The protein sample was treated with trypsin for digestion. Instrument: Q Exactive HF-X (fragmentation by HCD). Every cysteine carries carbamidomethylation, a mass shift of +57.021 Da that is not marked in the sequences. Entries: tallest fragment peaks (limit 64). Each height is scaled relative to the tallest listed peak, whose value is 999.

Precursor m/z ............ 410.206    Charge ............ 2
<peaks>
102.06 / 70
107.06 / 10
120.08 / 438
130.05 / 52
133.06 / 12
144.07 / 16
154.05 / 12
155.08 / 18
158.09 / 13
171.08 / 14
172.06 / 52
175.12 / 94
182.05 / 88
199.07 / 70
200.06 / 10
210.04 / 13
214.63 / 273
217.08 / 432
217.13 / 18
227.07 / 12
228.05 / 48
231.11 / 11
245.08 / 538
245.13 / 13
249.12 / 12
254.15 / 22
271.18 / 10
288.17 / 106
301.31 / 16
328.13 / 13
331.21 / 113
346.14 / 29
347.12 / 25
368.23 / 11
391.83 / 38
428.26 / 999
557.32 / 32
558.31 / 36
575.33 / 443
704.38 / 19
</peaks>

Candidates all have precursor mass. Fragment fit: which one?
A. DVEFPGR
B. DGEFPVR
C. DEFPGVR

Best fit: C
Matched ions (b and y): 2 for A, 2 for B and 8 for C.

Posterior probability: 99%
Interpreted peaks: 175.12 y1, 331.21 y3, 428.26 y4, 214.63 y4++, 575.33 y5, 288.17 y5++, 704.38 y6, 245.08 b2, 158.09 y1-NH3, 558.31 y5-NH3, 227.07 b2-H2O, 217.08 a2, 155.08 internal-PG, 254.15 internal-PGV, 102.06 Imm-E, 120.08 Imm-F